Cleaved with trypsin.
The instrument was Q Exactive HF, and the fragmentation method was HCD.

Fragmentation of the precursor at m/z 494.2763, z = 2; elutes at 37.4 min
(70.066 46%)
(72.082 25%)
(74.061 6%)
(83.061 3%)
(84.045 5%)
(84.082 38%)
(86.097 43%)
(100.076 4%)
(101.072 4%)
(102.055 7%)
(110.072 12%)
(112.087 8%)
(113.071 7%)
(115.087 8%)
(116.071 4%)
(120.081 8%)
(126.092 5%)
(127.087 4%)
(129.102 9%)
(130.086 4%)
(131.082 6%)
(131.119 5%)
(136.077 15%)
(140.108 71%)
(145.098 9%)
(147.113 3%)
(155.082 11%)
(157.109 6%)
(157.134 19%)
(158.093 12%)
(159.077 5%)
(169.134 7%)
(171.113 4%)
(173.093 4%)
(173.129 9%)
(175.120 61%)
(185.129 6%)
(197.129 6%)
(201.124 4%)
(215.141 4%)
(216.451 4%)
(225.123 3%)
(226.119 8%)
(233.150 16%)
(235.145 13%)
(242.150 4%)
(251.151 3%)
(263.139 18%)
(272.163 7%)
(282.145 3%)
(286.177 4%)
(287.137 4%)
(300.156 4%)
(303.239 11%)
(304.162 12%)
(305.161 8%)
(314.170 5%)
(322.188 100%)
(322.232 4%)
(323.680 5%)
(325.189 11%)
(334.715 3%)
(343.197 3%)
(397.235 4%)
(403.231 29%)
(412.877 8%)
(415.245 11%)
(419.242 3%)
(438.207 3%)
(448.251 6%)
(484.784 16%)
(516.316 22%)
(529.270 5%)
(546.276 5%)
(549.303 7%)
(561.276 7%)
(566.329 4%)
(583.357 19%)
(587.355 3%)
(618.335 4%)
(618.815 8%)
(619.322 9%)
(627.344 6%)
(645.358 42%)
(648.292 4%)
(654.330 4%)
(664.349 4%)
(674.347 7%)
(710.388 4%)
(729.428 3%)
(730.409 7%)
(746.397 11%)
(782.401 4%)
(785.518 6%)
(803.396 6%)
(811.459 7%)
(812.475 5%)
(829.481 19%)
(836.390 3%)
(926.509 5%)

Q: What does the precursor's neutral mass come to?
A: It is 986.538 Da, since (m/z − 1.00728) × 2 gives that value.

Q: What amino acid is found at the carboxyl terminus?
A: R (arginine).

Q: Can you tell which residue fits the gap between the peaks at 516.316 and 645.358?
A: Taking the difference yields 129.042, in agreement with glutamate (E), residue mass 129.043.

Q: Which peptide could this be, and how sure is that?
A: ASK[Propionyl]ELVER (prob. 0.90)

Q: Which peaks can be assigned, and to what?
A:
- V immonium, 72.082
- E-H2O immonium, 84.045
- L/I immonium, 86.097
- E immonium, 102.055
- R-NH3 immonium, 112.087
- a2+, 131.082
- y1-H2O+, 157.109
- y1-NH3+, 158.093
- b2+, 159.077
- y1+, 175.120
- y2-NH3+, 287.137
- y2+, 304.162
- b3-H2O+, 325.189
- b3+, 343.197
- y3+, 403.231
- y6++, 415.245
- y4+, 516.316
- y5-H2O+, 627.344
- y5+, 645.358
- y6+, 829.481